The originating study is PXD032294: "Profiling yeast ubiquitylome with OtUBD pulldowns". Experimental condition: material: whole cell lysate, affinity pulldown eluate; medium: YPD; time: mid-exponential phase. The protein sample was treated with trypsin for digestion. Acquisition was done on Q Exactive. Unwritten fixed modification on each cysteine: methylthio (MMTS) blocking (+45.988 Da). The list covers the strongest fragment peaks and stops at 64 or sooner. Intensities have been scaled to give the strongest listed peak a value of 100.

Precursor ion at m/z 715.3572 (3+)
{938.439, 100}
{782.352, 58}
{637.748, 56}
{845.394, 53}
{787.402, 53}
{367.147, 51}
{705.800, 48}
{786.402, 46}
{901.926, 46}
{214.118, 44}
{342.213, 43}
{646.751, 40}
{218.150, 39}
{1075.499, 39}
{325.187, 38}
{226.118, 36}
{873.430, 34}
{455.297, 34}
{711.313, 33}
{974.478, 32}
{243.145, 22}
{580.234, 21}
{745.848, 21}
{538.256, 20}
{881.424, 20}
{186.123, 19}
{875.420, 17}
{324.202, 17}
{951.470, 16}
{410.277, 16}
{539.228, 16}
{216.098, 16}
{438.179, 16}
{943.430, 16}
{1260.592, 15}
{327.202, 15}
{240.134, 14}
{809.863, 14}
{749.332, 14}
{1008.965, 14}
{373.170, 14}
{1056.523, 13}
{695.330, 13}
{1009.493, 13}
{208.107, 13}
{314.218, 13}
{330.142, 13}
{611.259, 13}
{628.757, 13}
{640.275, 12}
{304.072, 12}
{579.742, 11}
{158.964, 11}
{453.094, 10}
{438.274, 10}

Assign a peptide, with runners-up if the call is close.
KNVIAETGAGQHGVATATACAK
Assignment confidence: near certain
Other contenders: n/a

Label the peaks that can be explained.
internal-NV-CO at 186.123; internal-NV at 214.118; y2 at 218.150; b2-NH3 at 226.118; b2 at 243.145; a3 at 314.218; b3-H2O at 324.202; b3-NH3 at 325.187; internal-NVI at 327.202; b3 at 342.213; y3 at 367.147; y4 at 438.179; b4-NH3 at 438.274; b4 at 455.297; y11^2 at 538.256; y5 at 539.228; y7 at 711.313; y8 at 782.352; y17^2 at 809.863; y18^2 at 845.394; y9 at 881.424; y19^2 at 901.926; y10 at 938.439; y20^2 at 951.470; y11 at 1075.499; y13 at 1260.592